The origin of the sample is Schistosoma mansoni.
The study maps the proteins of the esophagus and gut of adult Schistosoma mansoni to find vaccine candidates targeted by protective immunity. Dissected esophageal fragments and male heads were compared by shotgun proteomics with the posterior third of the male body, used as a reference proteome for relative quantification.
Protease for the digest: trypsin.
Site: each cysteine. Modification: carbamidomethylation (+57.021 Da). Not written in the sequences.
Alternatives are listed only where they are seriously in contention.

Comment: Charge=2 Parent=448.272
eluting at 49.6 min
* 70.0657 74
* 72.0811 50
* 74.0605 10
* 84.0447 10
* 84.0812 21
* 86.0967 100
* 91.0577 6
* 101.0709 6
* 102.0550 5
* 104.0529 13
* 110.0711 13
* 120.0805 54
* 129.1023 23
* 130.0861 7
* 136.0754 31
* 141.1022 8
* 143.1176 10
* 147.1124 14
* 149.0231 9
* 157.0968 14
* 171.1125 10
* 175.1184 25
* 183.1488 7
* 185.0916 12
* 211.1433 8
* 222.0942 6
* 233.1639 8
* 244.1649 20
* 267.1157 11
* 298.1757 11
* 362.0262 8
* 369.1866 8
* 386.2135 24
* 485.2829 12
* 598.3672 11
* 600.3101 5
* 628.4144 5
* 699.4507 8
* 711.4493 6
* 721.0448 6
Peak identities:
- P immonium, 70.0657
- V immonium, 72.0811
- L/I immonium, 86.0967
- a2, 157.0968
- y1, 175.1184
- int. PL-CO, 183.1488
- b2, 185.0916
- int. PL, 211.1433
- b3, 298.1757
- y4-NH3, 369.1866
- y4, 386.2135
- y5, 485.2829
- y6, 598.3672
- y7, 711.4493
Interpretation: SPLLVPGGR (prob. 0.99)
Mods: none | Chemical formula: C40H70N12O11 | Bonds covered: 5 of 8 | Species: Schistosoma mansoni | Measured neutral mass: 894.529 Da | Order not shown by the fragments: S1-P2, P6-G8